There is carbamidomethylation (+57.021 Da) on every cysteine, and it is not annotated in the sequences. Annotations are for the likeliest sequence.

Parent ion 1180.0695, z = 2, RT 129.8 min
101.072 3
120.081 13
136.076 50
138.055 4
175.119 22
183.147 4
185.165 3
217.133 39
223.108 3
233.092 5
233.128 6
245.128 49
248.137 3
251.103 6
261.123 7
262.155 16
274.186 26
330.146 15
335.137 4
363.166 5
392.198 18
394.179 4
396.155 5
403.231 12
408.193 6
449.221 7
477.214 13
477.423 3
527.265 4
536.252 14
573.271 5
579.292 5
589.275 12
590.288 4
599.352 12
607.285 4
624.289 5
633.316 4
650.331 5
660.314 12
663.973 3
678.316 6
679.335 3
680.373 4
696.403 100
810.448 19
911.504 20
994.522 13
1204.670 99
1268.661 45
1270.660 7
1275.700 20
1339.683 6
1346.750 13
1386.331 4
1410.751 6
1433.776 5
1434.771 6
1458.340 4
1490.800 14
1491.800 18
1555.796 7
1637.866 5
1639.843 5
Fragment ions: 175.119: y(1) +R, 274.186: y(2) +V, 403.231: y(3) +E, 599.352: y(5) +PV, 696.403: y(6) +P, 810.448: y(7) +N, 911.504: y(8) +T, 1268.661: y(11) +PIM(ox), 1410.751: y(13) +AA, 251.103: b(2) +YS, 1204.670: y(11)-CH4SO, 1275.700: y(12)-CH4SO, 1346.750: y(13)-CH4SO, 1433.776: y(14)-CH4SO, 1490.800: y(15)-CH4SO, 1637.866: y(16)-CH4SO, 233.092: b(2)-H2O, 396.155: b(3)-H2O, 223.108: a(2), 217.133: internal PF-CO, 233.128: internal YP-CO, 245.128: internal PF, 261.123: internal YP, 363.166: internal FGSA, 392.198: internal PFF, 408.193: internal YPF, 449.221: internal PFFG, 536.252: internal PFFGS, 573.271: internal PIM(ox)TN, 607.285: internal PFFGSA, 120.081: immonium F, 136.076: immonium Y, 1434.771: y(14)-CH4SO iso1, 1491.800: y(15)-CH4SO iso1
Peptide candidates:
#1 YSYPFFGSAAPIM(ox)TNPPVEVR	almost certain
Molecular formula: C110H159N25O31S; Calculated mass: 2358.1355 Da; Intensity explained: 79%; Cleavages seen: 10 of 20; Protein match: Centrosomal protein of 120 kDa (CEP120, Q8N960); Location: 478-498; Protein's organism: Homo sapiens; Observed mass: 2358.124 Da

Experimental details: Organism: Homo sapiens. Sample details: material: purified centrosomes; extract: centrosome fraction; method: nanoLC-MS/MS, Q Exactive. Cleavage enzyme: trypsin. Fragmented by HCD.